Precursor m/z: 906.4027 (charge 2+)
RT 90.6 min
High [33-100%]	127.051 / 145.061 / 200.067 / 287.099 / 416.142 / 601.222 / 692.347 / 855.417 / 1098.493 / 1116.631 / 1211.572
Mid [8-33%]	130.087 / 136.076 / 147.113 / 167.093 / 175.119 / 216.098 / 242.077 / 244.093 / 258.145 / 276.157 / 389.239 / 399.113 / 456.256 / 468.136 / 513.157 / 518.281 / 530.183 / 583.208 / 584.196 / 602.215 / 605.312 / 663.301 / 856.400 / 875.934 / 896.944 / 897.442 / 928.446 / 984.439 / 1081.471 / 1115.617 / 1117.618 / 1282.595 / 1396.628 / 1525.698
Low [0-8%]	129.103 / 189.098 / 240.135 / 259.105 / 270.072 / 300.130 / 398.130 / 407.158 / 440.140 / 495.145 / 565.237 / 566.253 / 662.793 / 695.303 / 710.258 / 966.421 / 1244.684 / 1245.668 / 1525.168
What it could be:
1. D(cam)NENAINEYSSELEK [0.65]
2. another sequence or form [0.35]
Assigned peaks: 129.103 y1-18, 130.087 y1-17, 136.076 imm. Y, 145.061 a1, 147.113 y1, 216.098 internal NE-28, 244.093 internal NE, 258.145 y2-18, 259.105 a2, 270.072 b2-17, 276.157 y2, 287.099 b2, 389.239 y3, 398.130 b3-18, 399.113 b3-17, 407.158 internal NEY, 416.142 b3, 513.157 b4-17, 518.281 y4, 530.183 b4, 583.208 b5-18, 584.196 b5-17, 601.222 b5, 605.312 y5, 692.347 y6, 855.417 y7, 984.439 y8, 1081.471 y9-17, 1098.493 y9, 1211.572 y10, 1525.698 y13

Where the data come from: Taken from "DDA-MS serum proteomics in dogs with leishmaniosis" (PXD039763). The analysed material came from Canis lupus familiaris. Conditions of this sample: material: serum; extract: SCX elution 100 mM NH4HCO3. The proteins underwent trypsin digestion. MS/MS acquired on Q Exactive.